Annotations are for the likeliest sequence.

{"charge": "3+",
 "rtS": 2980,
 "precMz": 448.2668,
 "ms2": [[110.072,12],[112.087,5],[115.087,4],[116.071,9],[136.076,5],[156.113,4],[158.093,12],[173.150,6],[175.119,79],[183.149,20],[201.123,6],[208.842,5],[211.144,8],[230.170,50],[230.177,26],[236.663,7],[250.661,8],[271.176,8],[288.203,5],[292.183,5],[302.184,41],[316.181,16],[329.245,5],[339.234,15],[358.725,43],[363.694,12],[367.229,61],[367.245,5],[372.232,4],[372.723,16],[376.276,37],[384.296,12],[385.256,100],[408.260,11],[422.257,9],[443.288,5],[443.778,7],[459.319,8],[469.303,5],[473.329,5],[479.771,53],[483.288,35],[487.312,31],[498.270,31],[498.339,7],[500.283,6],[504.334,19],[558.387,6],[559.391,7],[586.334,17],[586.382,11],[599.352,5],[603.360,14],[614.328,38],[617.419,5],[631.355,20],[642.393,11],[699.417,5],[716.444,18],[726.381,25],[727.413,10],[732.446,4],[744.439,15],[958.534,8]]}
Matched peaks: y1 +R = 175.12, y2 +L = 288.20, y3 +P = 385.26, y4 +D = 500.28, y5 +V = 599.35, b2 +[+229.1629]-RG = 443.29, b3(2+) +G = 250.66, b4 +M = 631.36, b4(2+) = 316.18, b5 +I = 744.44, b5(2+) = 372.72, b6(2+) +V = 422.26, b7 +D = 958.53, b7(2+) = 479.77, y1-NH3 = 158.09, y2-NH3 = 271.18, y3-H2O = 367.25, b3-NH3 = 483.29, b4-NH3 = 614.33, b5-NH3 = 727.41, a4 = 603.36, a5 = 716.44, int. PL-CO = 183.15, int. PL = 211.14, imm. R-NH3 = 112.09, tag ion = 230.17
Ranked matches:
1. [+229.1629]-RGGMIVDPLR | confident
Formula: C55[13C]4H104N17[15N]O15S
Mass error: +2.4 ppm
Explained intensity: 52%
Backbone bonds with an ion: 8 of 9
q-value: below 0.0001
Precursor neutral mass: 1341.779 Da
Order not shown by the fragments: R1-G2

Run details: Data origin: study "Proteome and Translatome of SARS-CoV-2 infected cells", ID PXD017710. organism=Homo sapiens. Human cells were infected with SARS-CoV-2 and their proteome and translatome were profiled at 2, 6, 10 and 24 hours after infection. Samples were multiplexed with TMT labelling, with a bridge channel of control sample, and the pooled multiplex was fractionated by high-pH reversed-phase chromatography. The sample: run type: fraction series; material: cells; fraction: 6. Peptides were generated by digestion with trypsin. Instrument: Q Exactive HF (fragmentation by HCD).